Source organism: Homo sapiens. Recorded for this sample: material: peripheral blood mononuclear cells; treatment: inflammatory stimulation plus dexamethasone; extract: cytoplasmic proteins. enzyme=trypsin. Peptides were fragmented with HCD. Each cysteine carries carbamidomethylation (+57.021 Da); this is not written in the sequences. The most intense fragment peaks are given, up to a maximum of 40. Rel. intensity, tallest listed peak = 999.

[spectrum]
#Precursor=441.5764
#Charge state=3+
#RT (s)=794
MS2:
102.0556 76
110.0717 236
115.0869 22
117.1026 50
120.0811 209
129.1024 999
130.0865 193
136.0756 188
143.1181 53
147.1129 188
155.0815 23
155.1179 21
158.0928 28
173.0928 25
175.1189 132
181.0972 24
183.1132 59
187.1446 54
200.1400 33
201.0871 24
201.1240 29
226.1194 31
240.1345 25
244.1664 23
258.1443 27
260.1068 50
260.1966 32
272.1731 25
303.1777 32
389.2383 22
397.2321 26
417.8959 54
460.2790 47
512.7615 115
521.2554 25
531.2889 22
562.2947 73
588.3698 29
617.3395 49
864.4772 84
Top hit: AKVCFEKALEK (0.99)
Molecular formula: C59H99N15O17S
Matched intensity: 65%
Species: Homo sapiens
Residues the ladder does not order: F5-E6, L9-E10
Fragment ions:
147.1129 y1
389.2383 y3
460.2790 y4
588.3698 y5
864.4772 y7
512.7615 y8²⁺
562.2947 y9²⁺
417.8959 y10³⁺
200.1400 b2
129.1024 y1-H2O
130.0865 y1-NH3
258.1443 y2-H2O
617.3395 y10-H2O²⁺
183.1132 b2-NH3
102.0556 imm(E)
120.0811 imm(F)